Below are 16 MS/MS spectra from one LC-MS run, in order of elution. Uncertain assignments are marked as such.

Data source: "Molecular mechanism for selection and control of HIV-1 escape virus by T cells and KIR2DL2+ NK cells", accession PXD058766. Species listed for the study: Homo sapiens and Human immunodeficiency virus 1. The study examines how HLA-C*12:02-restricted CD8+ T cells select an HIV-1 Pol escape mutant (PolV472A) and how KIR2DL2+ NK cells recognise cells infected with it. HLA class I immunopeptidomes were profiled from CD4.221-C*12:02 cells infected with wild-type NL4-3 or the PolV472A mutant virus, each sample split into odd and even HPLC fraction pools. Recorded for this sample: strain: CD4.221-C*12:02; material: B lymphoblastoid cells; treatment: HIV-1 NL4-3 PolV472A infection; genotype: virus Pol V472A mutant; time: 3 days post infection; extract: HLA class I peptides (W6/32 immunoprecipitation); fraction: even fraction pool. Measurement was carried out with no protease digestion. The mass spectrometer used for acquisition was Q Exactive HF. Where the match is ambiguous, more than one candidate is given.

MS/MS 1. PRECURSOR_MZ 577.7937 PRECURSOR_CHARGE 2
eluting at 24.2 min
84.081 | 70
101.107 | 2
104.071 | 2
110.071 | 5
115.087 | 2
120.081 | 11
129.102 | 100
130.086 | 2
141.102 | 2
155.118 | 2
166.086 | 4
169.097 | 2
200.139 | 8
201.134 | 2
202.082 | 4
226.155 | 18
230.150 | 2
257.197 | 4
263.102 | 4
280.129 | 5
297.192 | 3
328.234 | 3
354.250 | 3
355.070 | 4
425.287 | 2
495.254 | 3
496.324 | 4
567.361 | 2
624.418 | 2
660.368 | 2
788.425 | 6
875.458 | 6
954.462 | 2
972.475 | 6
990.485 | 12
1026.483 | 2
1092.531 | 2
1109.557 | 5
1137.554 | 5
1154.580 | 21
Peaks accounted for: 84.081 -> K-NH3 immonium, 101.107 -> a(1), 120.081 -> F immonium, 166.086 -> y(1), 230.150 -> b(2), 263.102 -> y(2)-NH3, 280.129 -> y(2), 495.254 -> b(10)++, 660.368 -> b(6), 788.425 -> b(8), 875.458 -> b(9), 972.475 -> b(10)-NH3, 1026.483 -> y(10), 1154.580 -> p
Interpretation: KTKSSQGASNF [0.99]
Organism: Homo sapiens

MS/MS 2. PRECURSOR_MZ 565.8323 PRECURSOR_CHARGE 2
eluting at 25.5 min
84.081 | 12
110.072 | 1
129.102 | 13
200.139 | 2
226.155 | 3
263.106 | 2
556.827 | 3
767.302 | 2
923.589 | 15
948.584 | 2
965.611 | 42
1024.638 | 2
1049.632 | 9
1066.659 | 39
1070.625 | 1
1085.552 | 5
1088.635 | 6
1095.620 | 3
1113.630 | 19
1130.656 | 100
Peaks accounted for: 556.827 -> p-H2O++, 948.584 -> b(8)-NH3, 965.611 -> b(8), 1130.656 -> p
Interpretation: VINGRIRRM(+15.99) [0.40]

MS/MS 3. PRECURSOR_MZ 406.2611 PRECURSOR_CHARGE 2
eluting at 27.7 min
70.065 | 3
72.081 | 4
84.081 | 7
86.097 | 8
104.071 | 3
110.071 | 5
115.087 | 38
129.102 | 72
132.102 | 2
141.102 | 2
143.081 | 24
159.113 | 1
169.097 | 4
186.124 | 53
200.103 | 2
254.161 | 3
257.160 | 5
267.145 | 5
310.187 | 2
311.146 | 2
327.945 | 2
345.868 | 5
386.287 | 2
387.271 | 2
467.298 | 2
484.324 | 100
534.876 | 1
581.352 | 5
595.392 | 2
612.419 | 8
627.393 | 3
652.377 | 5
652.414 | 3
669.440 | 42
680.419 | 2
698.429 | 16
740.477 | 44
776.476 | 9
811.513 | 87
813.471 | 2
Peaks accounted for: 70.065 -> P immonium, 72.081 -> V immonium, 84.081 -> K-NH3 immonium, 86.097 -> L/I immonium, 115.087 -> a(2), 132.102 -> y(1), 143.081 -> b(2), 186.124 -> int. GK, 200.103 -> b(3), 254.161 -> int. PR, 257.160 -> int. AGK, 310.187 -> b(4)-H2O, 387.271 -> y(3), 467.298 -> y(4)-NH3, 484.324 -> y(4), 581.352 -> b(6), 595.392 -> y(5)-NH3, 612.419 -> y(5), 652.414 -> y(6)-NH3, 669.440 -> y(6), 680.419 -> b(7), 740.477 -> y(7), 811.513 -> p
Interpretation: AAGKPRVL [0.99]
Organism: Homo sapiens

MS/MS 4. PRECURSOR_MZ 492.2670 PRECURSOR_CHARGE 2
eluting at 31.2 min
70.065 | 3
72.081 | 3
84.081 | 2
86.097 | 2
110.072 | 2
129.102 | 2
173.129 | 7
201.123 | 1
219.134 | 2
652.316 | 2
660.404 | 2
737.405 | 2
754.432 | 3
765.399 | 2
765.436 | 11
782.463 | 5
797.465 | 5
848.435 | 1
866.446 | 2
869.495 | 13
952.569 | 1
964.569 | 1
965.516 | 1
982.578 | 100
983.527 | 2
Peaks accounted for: 72.081 -> V immonium, 86.097 -> L/I immonium, 110.072 -> H immonium, 201.123 -> y(2)-H2O, 219.134 -> y(2), 652.316 -> b(6), 660.404 -> y(6), 737.405 -> a(7), 765.399 -> b(7), 797.465 -> y(7), 848.435 -> b(8)-H2O, 866.446 -> b(8), 983.527 -> p
Interpretation: ADHARTITV [0.90]
Organism: Homo sapiens

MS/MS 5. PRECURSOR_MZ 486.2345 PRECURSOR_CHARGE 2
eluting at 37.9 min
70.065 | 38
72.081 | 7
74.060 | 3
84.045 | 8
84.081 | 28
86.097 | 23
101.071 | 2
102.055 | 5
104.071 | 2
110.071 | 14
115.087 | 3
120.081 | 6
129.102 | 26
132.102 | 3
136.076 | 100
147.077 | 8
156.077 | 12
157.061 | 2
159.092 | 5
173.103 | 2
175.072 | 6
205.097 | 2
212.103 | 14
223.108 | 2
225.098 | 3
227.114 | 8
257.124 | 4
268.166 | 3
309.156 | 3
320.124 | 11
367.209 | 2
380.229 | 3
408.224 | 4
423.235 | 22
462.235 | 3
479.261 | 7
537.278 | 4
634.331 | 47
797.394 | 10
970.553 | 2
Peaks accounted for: 70.065 -> P immonium, 72.081 -> V immonium, 110.071 -> H immonium, 136.076 -> Y immonium, 147.077 -> a(2), 156.077 -> y(1), 157.061 -> b(2)-H2O, 175.072 -> b(2), 212.103 -> int. PN, 227.114 -> y(2), 268.166 -> int. PVA, 309.156 -> y(6)-NH3++, 320.124 -> b(3)-H2O, 408.224 -> int. PNPV, 423.235 -> y(4), 479.261 -> int. PNPVA, 537.278 -> y(5), 634.331 -> y(6), 797.394 -> y(7)
Interpretation: SSYPNPVAH [0.99]
Organism: Homo sapiens

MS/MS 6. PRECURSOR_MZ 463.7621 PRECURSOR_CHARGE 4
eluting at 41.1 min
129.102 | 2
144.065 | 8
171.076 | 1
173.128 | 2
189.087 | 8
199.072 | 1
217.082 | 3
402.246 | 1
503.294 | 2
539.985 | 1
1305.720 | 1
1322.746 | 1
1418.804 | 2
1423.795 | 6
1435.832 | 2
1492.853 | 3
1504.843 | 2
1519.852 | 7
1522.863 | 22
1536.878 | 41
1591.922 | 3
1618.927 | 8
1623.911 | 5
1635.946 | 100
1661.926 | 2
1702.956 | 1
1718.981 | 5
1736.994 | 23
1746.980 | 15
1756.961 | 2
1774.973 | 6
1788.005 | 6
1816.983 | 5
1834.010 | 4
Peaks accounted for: 189.087 -> a(2), 199.072 -> b(2)-H2O, 217.082 -> b(2), 402.246 -> y(3), 503.294 -> y(4), 1305.720 -> y(10)-NH3, 1322.746 -> y(10), 1418.804 -> y(11)-NH3, 1435.832 -> y(11), 1519.852 -> y(12)-NH3, 1536.878 -> y(12), 1618.927 -> y(13)-NH3, 1635.946 -> y(13), 1718.981 -> y(14)-H2O, 1736.994 -> y(14)
Interpretation: DTVTIRTRKFMTNRL [0.99]
Organism: Homo sapiens

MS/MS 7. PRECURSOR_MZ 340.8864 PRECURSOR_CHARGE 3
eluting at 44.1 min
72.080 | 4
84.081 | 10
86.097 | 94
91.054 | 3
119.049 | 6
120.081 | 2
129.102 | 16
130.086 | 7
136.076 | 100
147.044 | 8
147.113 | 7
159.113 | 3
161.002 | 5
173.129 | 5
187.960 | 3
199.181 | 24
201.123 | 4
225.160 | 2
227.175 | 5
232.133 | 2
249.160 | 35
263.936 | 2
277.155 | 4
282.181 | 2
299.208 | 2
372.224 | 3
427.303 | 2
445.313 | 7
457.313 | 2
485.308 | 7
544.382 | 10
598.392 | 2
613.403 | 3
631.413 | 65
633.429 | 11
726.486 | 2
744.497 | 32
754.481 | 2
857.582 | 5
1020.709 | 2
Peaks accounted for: 72.080 -> V immonium, 84.081 -> K-NH3 immonium, 86.097 -> L/I immonium, 129.102 -> y(1)-H2O, 130.086 -> y(1)-NH3, 136.076 -> Y immonium, 147.113 -> y(1), 159.113 -> y(3)++, 173.129 -> int. IS-CO, 199.181 -> int. II-CO, 201.123 -> int. IS, 227.175 -> int. II, 249.160 -> a(2), 277.155 -> b(2), 299.208 -> y(3)-H2O, 372.224 -> b(3)-H2O, 427.303 -> y(4)-H2O, 445.313 -> y(4), 544.382 -> y(5), 613.403 -> y(6)-H2O, 631.413 -> y(6), 726.486 -> y(7)-H2O, 744.497 -> y(7), 857.582 -> y(8)
Interpretation: YIISVKGIK [0.99]
Organism: Homo sapiens

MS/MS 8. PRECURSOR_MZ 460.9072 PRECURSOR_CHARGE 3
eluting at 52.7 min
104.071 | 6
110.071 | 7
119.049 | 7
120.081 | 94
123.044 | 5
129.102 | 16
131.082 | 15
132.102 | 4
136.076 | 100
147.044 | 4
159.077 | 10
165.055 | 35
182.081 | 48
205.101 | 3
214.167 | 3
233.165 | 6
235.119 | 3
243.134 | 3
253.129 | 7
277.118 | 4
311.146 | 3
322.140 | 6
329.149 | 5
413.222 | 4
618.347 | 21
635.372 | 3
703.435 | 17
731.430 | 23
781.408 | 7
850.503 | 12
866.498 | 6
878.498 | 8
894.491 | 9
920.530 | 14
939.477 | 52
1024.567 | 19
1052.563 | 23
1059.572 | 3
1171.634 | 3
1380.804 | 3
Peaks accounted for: 110.071 -> H immonium, 120.081 -> F immonium, 131.082 -> a(2), 136.076 -> Y immonium, 159.077 -> b(2), 182.081 -> y(1), 235.119 -> int. PH, 322.140 -> b(3), 329.149 -> y(2), 413.222 -> b(7)++, 618.347 -> int. PHRLN, 731.430 -> int. PHRLNL, 939.477 -> b(8), 1024.567 -> a(9), 1052.563 -> b(9), 1059.572 -> y(8)
Interpretation: SAYPHRLNLFY [0.99]
Organism: Homo sapiens

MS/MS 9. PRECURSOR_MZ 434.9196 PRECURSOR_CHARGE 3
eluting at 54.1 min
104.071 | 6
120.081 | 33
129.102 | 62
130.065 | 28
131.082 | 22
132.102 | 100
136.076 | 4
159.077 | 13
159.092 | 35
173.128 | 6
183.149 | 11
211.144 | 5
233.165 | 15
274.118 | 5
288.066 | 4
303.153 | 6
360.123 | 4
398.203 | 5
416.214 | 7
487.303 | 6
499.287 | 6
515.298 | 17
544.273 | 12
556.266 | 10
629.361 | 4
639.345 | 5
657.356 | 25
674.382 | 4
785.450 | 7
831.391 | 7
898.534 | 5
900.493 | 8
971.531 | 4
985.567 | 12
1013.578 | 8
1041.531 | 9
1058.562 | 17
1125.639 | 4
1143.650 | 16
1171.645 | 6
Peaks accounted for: 131.082 -> a(2), 132.102 -> y(1), 159.077 -> b(2), 159.092 -> W immonium, 274.118 -> int. WS, 398.203 -> b(4)-H2O, 416.214 -> b(4), 499.287 -> int. KEQI, 515.298 -> int. IKWS, 544.273 -> b(5), 629.361 -> y(5)-NH3, 639.345 -> b(6)-H2O, 657.356 -> b(6), 785.450 -> b(7), 971.531 -> b(8), 1041.531 -> b(9)-NH3, 1058.562 -> b(9), 1143.650 -> a(10), 1171.645 -> b(10)
Interpretation: SAKEQIKWSLL [0.99]

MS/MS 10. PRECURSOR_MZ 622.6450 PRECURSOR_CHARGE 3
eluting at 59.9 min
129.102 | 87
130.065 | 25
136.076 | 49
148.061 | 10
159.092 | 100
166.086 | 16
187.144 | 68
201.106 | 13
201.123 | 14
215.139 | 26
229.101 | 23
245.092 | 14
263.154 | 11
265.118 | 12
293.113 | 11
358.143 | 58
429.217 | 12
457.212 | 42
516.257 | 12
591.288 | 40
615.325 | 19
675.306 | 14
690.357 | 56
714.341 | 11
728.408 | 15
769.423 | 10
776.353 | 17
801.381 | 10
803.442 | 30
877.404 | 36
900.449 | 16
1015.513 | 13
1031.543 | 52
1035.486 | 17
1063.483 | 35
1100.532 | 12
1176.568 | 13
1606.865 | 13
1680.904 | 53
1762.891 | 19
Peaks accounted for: 136.076 -> Y immonium, 159.092 -> W immonium, 516.257 -> int. KNSW, 591.288 -> y(5), 690.357 -> y(6), 714.341 -> b(7), 803.442 -> y(7), 877.404 -> b(8), 1035.486 -> a(9), 1063.483 -> b(9), 1176.568 -> b(10)
Interpretation: GDLNGKEYWLVKNSWG [0.90]
Organism: Homo sapiens

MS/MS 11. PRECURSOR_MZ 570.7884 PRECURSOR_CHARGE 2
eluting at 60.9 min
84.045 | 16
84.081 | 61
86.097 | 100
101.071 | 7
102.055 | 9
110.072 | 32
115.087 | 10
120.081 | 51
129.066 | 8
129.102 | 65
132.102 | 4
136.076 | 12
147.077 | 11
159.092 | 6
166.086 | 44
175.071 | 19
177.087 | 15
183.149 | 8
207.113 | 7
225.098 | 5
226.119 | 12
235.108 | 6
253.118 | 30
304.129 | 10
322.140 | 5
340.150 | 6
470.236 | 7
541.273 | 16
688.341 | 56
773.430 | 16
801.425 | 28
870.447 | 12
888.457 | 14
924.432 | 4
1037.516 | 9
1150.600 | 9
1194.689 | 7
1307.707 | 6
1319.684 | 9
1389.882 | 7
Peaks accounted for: 86.097 -> L/I immonium, 120.081 -> F immonium, 147.077 -> int. SS-CO, 166.086 -> y(1), 175.071 -> int. SS, 235.108 -> y(2)-H2O, 253.118 -> y(2), 322.140 -> y(3)-H2O, 340.150 -> y(3), 470.236 -> b(4), 541.273 -> b(5), 688.341 -> b(6), 773.430 -> a(7), 801.425 -> b(7), 870.447 -> b(8)-H2O, 888.457 -> b(8)
Interpretation: RTPDAFISSF [0.99]
Organism: Homo sapiens

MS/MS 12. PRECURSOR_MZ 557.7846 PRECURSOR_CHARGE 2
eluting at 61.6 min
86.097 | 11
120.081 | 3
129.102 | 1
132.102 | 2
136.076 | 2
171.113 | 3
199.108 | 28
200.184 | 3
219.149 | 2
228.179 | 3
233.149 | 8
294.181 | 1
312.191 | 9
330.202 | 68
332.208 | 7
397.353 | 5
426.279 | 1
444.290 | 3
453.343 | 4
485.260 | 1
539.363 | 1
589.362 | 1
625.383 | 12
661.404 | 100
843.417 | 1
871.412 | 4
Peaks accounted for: 86.097 -> L/I immonium, 120.081 -> F immonium, 219.149 -> a(2)
Interpretation: FVNLMKESF [0.45]

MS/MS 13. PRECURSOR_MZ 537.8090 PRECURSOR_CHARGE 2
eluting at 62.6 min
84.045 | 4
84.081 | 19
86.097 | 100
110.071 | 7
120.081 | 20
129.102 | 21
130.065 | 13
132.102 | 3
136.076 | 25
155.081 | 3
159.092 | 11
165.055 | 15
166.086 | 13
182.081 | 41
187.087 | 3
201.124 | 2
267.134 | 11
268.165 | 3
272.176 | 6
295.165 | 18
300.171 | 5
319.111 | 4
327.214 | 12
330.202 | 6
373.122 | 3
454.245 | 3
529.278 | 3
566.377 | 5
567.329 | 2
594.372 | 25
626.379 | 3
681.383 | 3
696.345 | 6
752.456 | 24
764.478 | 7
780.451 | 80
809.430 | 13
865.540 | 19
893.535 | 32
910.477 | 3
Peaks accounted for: 86.097 -> L/I immonium, 136.076 -> Y immonium, 155.081 -> int. PG, 159.092 -> W immonium, 182.081 -> y(1), 268.165 -> int. PGL, 272.176 -> int. LW-CO, 295.165 -> y(2), 300.171 -> int. LW, 327.214 -> b(3), 454.245 -> int. PGLW, 566.377 -> a(6), 567.329 -> int. PGLWL, 594.372 -> b(6), 752.456 -> a(7), 780.451 -> b(7), 865.540 -> a(8), 893.535 -> b(8)
Interpretation: VARPGLWLY [0.99]
Organism: Homo sapiens

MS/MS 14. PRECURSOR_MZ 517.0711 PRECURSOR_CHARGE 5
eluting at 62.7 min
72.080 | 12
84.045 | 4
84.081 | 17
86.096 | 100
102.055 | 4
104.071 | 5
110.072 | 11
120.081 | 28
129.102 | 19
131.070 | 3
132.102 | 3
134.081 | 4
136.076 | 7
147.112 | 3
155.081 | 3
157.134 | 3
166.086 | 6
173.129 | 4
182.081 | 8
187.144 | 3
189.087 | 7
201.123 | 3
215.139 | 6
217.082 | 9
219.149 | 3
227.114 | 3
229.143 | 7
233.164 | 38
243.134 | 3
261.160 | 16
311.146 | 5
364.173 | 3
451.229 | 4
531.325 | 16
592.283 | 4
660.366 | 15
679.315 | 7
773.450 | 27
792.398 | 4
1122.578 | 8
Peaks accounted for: 72.080 -> V immonium, 84.045 -> E-H2O immonium, 84.081 -> K-NH3 immonium, 86.096 -> L/I immonium, 102.055 -> E immonium, 110.072 -> H immonium, 187.144 -> a(2), 215.139 -> b(2), 227.114 -> y(2), 364.173 -> y(3), 592.283 -> y(5), 679.315 -> y(6), 792.398 -> y(7), 1122.578 -> b(10)
Interpretation: LTKAVEHLDDLPGALSELSDLHAH [0.90]
Organism: Bos taurus

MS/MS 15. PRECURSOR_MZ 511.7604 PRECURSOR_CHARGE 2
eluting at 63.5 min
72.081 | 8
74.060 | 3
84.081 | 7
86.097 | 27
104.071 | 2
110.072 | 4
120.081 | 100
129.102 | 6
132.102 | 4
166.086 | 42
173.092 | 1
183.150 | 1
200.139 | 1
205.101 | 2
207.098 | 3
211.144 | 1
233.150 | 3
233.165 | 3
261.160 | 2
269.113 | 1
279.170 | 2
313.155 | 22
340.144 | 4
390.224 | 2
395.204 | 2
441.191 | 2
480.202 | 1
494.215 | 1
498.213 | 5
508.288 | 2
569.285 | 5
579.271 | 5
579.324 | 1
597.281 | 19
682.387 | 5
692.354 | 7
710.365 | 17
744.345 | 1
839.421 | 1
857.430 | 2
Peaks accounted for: 72.081 -> V immonium, 74.060 -> T immonium, 86.097 -> L/I immonium, 110.072 -> H immonium, 120.081 -> F immonium, 166.086 -> y(1), 233.165 -> int. IF-CO, 261.160 -> int. IF, 313.155 -> y(2), 340.144 -> b(3), 395.204 -> int. HTGV, 441.191 -> b(4), 480.202 -> b(5)-H2O, 498.213 -> b(5), 569.285 -> a(6), 579.271 -> b(6)-H2O, 597.281 -> b(6), 692.354 -> b(7)-H2O, 710.365 -> b(7), 839.421 -> b(8)-H2O, 857.430 -> b(8)
Interpretation: MAHTGVIFF [0.99]
Organism: Homo sapiens

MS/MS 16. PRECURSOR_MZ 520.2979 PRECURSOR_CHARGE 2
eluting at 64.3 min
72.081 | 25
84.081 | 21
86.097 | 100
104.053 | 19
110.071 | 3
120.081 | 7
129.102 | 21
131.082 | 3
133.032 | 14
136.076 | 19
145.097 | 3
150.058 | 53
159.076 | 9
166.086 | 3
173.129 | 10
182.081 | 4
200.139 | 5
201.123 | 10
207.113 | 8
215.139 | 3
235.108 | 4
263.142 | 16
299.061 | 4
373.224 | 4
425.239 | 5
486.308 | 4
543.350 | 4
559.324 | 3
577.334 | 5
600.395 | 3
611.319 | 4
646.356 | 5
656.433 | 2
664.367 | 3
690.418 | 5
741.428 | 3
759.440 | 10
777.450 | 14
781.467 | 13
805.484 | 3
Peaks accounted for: 84.081 -> K-NH3 immonium, 86.097 -> L/I immonium, 104.053 -> M immonium, 136.076 -> Y immonium, 150.058 -> y(1), 173.129 -> int. LS-CO, 200.139 -> int. AK, 201.123 -> int. LS, 207.113 -> a(2), 215.139 -> int. TI, 235.108 -> b(2), 263.142 -> y(2), 559.324 -> b(5)-H2O, 577.334 -> b(5), 690.418 -> b(6), 759.440 -> b(7)-H2O, 777.450 -> b(7), 805.484 -> y(7)
Interpretation: YAKTILSLM [0.99]
Organism: Homo sapiens